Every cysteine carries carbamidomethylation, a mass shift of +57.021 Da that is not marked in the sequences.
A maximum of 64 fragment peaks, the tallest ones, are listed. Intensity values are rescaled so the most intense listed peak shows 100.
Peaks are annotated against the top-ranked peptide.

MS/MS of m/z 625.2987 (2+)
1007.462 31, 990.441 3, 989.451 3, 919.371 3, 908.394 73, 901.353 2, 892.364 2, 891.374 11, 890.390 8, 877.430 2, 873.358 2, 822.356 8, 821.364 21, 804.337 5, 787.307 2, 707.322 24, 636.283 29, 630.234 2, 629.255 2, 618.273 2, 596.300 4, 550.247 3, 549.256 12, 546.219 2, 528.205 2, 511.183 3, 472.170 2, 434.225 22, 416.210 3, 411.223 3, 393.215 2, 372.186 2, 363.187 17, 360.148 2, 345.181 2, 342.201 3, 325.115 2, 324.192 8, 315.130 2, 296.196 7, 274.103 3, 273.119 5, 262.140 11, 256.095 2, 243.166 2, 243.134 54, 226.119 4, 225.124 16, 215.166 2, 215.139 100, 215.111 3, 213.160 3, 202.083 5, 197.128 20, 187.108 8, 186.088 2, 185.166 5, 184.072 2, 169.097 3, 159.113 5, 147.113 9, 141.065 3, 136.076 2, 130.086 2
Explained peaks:
mz,ion
130.086,y1-NH3+
147.113,y1+
159.113,internal VS-CO
169.097,internal VS-H2O
184.072,internal SN-H2O
185.166,internal LV-CO
186.088,internal NA
187.108,internal VS
202.083,internal SN
213.160,internal LV
215.139,a2+
225.124,b2-H2O+
243.134,b2+
262.140,y2+
273.119,internal SNA
274.103,internal ASD
324.192,b3-H2O+
342.201,b3+
345.181,y3-H2O+
363.187,y3+
372.186,internal VSNA
411.223,b4-H2O+
416.210,y4-H2O+
434.225,y4+
549.256,y5+
596.300,b6-H2O+
618.273,y6-H2O+
636.283,y6+
707.322,y7+
804.337,y8-NH3+
821.364,y8+
890.390,y9-H2O+
891.374,y9-NH3+
908.394,y9+
989.451,y10-H2O+
990.441,y10-NH3+
1007.462,y10+
ID: ELVSNASDATDK
Confidence in the match: 99%
PTMs: none | Chemical formula: C50H84N14O23 | Monoisotopic mass: 1248.5834 Da | Mass error: -0.4 ppm | Matched intensity: 85% | Bond coverage: 10 of 11 | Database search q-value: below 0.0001 | Source protein: Chaperone protein HtpG (htpG, Q1LKE3) | Position in protein: 35-46 | Stretches of unproven order: E1-L2

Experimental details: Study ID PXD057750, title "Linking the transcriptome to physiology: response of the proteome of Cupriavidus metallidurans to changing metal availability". Derived from Cupriavidus metallidurans CH34. Ultrasonication, ultracentrifugation into soluble and membrane fractions, SP3 digestion with trypsin/Lys-C, C18 cleanup; 180 min nanoLC gradient, Orbitrap Exploris 480 with FAIMS, label-free. Sample details: medium: Tris-buffered mineral salt medium with sodium gluconate. Proteins were proteolysed with trypsin. Acquisition: HCD on Orbitrap Exploris 480.